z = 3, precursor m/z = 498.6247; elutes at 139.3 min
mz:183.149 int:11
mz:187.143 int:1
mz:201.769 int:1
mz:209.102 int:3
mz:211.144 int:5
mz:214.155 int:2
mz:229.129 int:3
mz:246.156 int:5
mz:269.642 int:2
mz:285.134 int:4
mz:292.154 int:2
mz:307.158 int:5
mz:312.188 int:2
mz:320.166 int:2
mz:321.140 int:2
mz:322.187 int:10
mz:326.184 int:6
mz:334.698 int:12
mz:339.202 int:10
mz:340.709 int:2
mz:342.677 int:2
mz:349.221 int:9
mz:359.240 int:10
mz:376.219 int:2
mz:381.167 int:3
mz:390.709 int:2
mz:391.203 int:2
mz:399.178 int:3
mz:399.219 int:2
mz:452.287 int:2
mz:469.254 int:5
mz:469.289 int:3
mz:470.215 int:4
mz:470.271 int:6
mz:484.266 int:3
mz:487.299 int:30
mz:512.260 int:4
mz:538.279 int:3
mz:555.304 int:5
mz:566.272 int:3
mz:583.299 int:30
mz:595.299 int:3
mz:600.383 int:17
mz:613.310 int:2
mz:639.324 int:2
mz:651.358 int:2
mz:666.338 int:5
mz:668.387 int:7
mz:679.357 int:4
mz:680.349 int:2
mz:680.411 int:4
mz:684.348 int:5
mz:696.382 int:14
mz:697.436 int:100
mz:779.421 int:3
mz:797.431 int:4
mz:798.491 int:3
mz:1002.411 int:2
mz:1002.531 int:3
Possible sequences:
#1 LAHFNITPLQIAR | 99%
Modified residues: none; Precursor mass error: +0.6 ppm; Bond coverage: 9 of 12; Protein: AcrB/AcrD/AcrF family protein (CT2047, Q8KAV4); Protein positions: 197-209; Organism: Chlorobaculum tepidum; Observed mass: 1492.852 Da
Peak assignments:
697.436 y6
487.299 y4
583.299 b5
600.383 y5
696.382 b6
183.149 internal-PL-CO
359.240 y3
339.202 internal-PLQ
322.187 b3
349.221 y6 2+
668.387 a6
470.271 y4-NH3
211.144 internal-PL
246.156 y2
469.254 b4
555.304 a5
285.134 internal-HF
797.431 b7
679.357 b6-NH3
512.260 internal-HFNI
680.411 y6-NH3
470.215 internal-AHFN
399.178 internal-HFN
779.421 b7-H2O
566.272 b5-NH3
209.102 internal-AH
229.129 y2-NH3
798.491 y7
469.289 y4-H2O
452.287 internal-PLQI
399.219 b7 2+
390.709 b7-NH3 2+
292.154 b5 2+
340.709 y6-NH3 2+

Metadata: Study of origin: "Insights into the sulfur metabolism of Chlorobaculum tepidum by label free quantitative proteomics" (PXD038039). Sample organism: Chlorobaculum tepidum TLS. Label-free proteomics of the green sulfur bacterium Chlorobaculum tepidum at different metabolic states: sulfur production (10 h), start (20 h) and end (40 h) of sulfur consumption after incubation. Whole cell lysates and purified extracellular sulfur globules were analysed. Sample conditions: material: whole cell lysate; time: 40 hours post incubation. Protease: trypsin. The fragmentation method was HCD.